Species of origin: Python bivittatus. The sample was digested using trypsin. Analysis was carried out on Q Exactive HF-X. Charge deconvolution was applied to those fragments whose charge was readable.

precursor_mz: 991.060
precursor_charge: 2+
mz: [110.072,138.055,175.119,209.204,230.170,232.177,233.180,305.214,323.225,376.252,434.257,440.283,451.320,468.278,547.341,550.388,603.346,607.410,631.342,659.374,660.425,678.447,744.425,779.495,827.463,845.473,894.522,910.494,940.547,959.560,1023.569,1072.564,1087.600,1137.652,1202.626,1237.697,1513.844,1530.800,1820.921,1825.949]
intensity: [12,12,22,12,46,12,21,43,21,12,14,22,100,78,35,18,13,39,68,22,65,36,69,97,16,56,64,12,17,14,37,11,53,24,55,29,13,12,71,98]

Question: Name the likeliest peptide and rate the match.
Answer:
#1 (+304.21)-YYLTLEN(+0.98)TAGVK(+304.21), probability 99%

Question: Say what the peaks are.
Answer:
  451.320 y1
  779.495 y5
  468.278 b1
  744.425 b3
  631.342 b2
  894.522 y6
  845.473 b4
  1202.626 b7
  1087.600 b6
  305.214 intact tag
  607.410 y3
  1023.569 y7
  678.447 y4
  1237.697 y9
  440.283 a1
  550.388 y2
  940.547 b5-H2O
  827.463 b4-H2O
  603.346 a2
  1513.844 y11
  1530.800 b11